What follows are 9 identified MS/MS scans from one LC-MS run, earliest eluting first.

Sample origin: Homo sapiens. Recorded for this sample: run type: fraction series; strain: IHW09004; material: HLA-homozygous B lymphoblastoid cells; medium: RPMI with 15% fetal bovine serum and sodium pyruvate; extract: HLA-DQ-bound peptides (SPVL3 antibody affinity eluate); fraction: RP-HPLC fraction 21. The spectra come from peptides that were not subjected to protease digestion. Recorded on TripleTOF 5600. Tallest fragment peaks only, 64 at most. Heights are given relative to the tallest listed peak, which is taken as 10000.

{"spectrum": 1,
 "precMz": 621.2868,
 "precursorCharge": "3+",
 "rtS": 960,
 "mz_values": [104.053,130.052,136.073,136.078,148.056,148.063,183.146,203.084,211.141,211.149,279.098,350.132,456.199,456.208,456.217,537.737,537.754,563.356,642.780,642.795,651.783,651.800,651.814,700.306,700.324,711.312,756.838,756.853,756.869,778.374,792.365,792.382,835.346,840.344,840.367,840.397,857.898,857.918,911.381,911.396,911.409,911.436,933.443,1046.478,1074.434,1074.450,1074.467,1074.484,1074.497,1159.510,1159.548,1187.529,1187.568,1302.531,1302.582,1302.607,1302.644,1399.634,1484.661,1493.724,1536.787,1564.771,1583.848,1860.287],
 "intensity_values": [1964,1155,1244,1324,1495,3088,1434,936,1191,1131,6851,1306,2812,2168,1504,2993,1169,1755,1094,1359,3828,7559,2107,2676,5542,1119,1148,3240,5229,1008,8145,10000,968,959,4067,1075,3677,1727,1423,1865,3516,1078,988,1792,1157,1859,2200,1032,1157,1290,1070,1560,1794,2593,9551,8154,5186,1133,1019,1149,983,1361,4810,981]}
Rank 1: GSRHGSEEAYIDPIAME
Assignment confidence: near certain
Error: +3.9 ppm | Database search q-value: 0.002 | Source protein: Linker for activation of T-cells family member 2 (LAT2, Q9GZY6) | Residues: 101-117
Peak identities: 792.382: b15^2, 1302.582: b12, 279.098: y2, 700.324: b13^2, 840.367: b8, 651.783: b12^2, 857.898: b16^2, 756.853: b14^2, 148.063: y1, 537.737: b10^2, 456.199: b9^2, 1074.467: b10, 104.053: imm M, 911.396: b9, 1187.529: b11, 136.078: imm Y, 350.132: y3, 130.052: y1-H2O, 1399.634: b13, 711.312: b7, 642.780: b12-H2O^2, 1159.548: a11, 933.443: y8-H2O, 203.084: int AM

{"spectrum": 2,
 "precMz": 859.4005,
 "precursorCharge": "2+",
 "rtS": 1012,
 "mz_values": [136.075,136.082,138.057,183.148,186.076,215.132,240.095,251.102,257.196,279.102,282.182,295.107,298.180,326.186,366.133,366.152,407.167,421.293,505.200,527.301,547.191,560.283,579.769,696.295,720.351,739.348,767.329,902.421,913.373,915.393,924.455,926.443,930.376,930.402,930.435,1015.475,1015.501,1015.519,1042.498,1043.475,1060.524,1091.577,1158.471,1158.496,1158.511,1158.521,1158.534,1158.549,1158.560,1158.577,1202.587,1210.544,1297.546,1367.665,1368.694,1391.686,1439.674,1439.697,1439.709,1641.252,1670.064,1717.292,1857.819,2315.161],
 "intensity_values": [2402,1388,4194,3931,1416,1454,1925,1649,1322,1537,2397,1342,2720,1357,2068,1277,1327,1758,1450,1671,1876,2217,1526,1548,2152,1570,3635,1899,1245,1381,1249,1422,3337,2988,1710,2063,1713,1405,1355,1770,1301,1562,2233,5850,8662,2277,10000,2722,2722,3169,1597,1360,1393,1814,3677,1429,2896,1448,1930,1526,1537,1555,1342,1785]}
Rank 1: RHGSEEAYIDPIAME
Assignment confidence: very likely
Error: +5.1 ppm | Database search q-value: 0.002 | Source protein: Linker for activation of T-cells family member 2 (LAT2, Q9GZY6) | Residues: 103-117
Peak identities: 767.329: b7, 930.402: b8, 136.075: imm Y, 1158.521: b10, 560.283: y5, 720.351: b13^2, 1043.475: b9, 1015.501: a9, 739.348: a7, 696.295: b6, 279.102: y2, 579.769: b10^2, 1439.697: b13, 913.373: b8-NH3

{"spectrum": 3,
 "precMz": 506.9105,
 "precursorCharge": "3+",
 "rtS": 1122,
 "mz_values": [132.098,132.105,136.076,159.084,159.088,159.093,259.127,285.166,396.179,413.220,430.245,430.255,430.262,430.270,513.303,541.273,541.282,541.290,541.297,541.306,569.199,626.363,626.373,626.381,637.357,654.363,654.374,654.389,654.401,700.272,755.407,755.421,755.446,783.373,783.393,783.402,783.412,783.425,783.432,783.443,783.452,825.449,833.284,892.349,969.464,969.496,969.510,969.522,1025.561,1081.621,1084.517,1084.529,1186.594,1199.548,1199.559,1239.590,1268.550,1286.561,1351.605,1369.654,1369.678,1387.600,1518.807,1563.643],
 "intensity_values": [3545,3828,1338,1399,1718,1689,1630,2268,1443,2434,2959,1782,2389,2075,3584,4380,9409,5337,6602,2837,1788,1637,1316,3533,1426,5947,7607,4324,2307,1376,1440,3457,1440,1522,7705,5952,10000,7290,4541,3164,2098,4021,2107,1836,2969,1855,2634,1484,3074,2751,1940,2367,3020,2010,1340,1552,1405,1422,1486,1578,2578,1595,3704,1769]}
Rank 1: RQQQLEWDDSTL
Assignment confidence: near certain
Error: -0.9 ppm | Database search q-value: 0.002 | Source protein: Calsyntenin-1 (CLSTN1, O94985) | Residues: 968-979
Peak identities: 783.412: b6, 541.282: b4, 654.363: b5, 413.220: b3, 285.166: b2, 1199.548: b9, 1084.517: b8, 969.496: b7, 159.093: imm W, 1387.600: b11, 1286.561: b10, 1268.550: b10-H2O, 626.373: a5

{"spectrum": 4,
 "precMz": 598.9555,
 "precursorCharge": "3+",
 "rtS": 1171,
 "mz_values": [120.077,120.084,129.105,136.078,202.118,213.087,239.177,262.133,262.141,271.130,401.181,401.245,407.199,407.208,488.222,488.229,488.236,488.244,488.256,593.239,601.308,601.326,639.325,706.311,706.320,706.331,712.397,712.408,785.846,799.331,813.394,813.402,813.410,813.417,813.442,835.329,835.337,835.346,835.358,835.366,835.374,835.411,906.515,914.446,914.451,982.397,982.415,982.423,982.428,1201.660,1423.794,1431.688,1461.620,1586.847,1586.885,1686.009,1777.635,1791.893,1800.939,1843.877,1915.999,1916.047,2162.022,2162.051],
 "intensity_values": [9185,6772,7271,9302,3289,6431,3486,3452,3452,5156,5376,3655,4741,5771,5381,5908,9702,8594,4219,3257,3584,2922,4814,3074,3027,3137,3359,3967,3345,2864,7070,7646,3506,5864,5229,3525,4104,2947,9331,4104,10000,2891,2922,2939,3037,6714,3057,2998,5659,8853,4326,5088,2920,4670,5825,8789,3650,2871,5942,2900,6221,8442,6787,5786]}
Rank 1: DPNHEIEFPDIPEKD
Assignment confidence: very likely
Error: +18.8 ppm | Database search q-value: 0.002 | Source protein: Dual specificity protein kinase TTK (TTK, P33981) | Residues: 749-763
Peak identities: 488.236: y4, 835.358: b7, 813.402: y7, 213.087: b2, 982.428: b8, 407.199: y7^2, 262.141: y2, 593.239: b5, 706.311: b6, 601.326: y5

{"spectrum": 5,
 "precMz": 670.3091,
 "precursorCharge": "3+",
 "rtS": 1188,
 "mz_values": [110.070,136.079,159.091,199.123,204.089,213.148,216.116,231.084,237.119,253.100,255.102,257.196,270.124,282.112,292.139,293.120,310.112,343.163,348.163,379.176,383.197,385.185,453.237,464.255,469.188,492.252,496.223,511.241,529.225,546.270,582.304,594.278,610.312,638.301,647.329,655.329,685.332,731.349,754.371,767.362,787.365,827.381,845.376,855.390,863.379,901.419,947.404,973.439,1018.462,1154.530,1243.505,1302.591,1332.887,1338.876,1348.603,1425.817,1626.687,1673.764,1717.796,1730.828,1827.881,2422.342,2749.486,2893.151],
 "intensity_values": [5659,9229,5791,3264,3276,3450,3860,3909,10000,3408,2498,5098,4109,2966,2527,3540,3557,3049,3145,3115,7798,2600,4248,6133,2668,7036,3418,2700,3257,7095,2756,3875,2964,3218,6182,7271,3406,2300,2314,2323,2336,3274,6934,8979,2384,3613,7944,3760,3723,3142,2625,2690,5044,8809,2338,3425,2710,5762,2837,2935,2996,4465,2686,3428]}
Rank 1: YTGGIYAEYQDTTYINH
Assignment confidence: very likely
Error: +10.2 ppm | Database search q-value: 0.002 | Source protein: Cathepsin Z (CTSZ, Q9UBR2) | Residues: 225-241
Peak identities: 237.119: a2, 855.390: b8, 383.197: y3, 546.270: y4, 492.252: b5, 845.376: y7-H2O, 464.255: a5, 110.070: imm H, 270.124: y2, 973.439: y8-H2O, 1018.462: b9, 496.223: y8^2, 1154.530: y9, 1626.687: b14, 1243.505: b11-H2O, 863.379: y7, 731.349: y6-NH3

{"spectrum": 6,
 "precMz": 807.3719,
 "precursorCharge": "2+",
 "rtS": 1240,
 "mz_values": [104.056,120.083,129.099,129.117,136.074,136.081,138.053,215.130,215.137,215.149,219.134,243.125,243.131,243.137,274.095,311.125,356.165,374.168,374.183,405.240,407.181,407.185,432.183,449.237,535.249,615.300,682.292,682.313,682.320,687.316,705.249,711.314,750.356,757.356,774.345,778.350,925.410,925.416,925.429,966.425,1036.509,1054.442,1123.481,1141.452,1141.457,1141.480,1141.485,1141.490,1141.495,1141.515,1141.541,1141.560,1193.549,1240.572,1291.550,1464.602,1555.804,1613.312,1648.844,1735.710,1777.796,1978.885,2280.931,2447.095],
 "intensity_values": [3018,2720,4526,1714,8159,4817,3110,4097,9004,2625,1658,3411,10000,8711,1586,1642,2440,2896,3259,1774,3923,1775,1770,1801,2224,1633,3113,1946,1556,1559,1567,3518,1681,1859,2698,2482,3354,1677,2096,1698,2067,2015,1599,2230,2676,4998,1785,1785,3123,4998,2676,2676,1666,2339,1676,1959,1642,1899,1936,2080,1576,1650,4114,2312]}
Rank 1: ELMVSEGWKDAGYE
Assignment confidence: near certain
Error: +13.2 ppm | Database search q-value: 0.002 | Source protein: Alpha-galactosidase A (GLA, P06280) | Residues: 74-87
Peak identities: 243.131: b2, 215.137: a2, 136.074: imm Y, 1141.480: y10, 925.410: y8, 374.168: b3, 356.165: b3-H2O, 1240.572: y11, 1054.442: y9, 682.313: y6, 311.125: y2, 1123.481: y10-H2O

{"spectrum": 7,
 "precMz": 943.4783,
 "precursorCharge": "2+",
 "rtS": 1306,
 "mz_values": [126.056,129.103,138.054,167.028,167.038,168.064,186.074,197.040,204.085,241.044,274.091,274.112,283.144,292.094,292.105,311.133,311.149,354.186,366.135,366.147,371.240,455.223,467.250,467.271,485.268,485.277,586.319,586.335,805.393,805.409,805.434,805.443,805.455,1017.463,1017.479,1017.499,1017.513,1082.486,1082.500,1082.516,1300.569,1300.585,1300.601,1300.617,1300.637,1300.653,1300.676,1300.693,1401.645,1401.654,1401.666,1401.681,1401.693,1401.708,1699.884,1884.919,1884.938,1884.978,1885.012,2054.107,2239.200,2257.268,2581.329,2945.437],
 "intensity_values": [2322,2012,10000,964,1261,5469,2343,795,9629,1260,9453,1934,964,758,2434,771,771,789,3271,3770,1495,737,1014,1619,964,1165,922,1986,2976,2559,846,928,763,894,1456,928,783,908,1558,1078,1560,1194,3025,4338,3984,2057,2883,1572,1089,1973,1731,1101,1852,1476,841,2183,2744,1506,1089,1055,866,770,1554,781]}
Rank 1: ADGKITPWPDSRDLDLS
Assignment confidence: very likely
Error: +10.8 ppm | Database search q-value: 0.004 | Source protein: Cannabinoid receptor 2 (CNR2, P34972) | Residues: 342-358
Peak identities: 1300.617: y11, 805.409: y7, 1401.666: y12, 1017.479: y9, 485.268: b5, 586.319: b6, 1699.884: y15

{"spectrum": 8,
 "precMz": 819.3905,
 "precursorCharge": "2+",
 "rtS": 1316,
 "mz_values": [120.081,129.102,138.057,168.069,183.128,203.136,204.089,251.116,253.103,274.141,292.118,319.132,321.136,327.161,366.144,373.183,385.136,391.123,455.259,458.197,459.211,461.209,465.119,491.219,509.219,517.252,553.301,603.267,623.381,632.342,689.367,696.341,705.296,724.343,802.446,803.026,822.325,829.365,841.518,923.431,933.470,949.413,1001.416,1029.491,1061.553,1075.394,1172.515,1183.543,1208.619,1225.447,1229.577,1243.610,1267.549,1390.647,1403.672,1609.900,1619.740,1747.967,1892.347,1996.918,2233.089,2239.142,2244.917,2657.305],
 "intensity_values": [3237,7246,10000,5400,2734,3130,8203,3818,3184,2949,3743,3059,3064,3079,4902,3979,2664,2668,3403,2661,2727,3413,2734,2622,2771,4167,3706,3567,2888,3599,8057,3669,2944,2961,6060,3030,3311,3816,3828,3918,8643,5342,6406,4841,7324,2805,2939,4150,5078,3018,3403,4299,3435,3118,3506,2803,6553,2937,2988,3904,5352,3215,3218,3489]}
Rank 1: DNAEFQMLGSEAAVR
Assignment confidence: very likely
Error: +9.1 ppm | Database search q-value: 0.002 | Source protein: Disintegrin and metalloproteinase domain-containing protein 8 (ADAM8, P78325) | Residues: 209-223
Peak identities: 933.470: y9, 689.367: y7, 1061.553: y10, 802.446: y8, 949.413: b8, 1208.619: y11, 696.341: y13-NH3^2, 632.342: y6, 120.081: imm F, 705.296: b6

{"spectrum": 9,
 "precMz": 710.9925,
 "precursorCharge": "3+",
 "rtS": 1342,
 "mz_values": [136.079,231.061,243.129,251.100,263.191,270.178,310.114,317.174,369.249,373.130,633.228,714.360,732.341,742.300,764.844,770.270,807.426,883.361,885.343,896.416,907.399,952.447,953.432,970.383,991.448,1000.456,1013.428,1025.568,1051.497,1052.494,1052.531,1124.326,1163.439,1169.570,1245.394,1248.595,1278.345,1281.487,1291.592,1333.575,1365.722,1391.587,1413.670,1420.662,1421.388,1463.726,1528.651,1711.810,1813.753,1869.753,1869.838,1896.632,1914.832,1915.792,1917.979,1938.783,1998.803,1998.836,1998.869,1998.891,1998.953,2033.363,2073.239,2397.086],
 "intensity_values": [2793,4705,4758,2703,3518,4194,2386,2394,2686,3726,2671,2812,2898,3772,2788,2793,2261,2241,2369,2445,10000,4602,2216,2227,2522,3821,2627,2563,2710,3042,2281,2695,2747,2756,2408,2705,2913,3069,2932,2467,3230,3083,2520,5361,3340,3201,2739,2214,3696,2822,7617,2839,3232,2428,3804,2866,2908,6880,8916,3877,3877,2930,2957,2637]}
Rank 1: DDDWTHLSSKEVDPSTGEL
Assignment confidence: very likely
Error: +7.9 ppm | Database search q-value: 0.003 | Source protein: Sequestosome-1 (SQSTM1, Q13501) | Residues: 335-353
Peak identities: 907.399: b16^2, 231.061: b2, 1998.891: y18-NH3, 1813.753: b16, 770.270: b6, 764.844: b13^2, 1528.651: b13, 1248.595: y12, 883.361: b7, 970.383: b8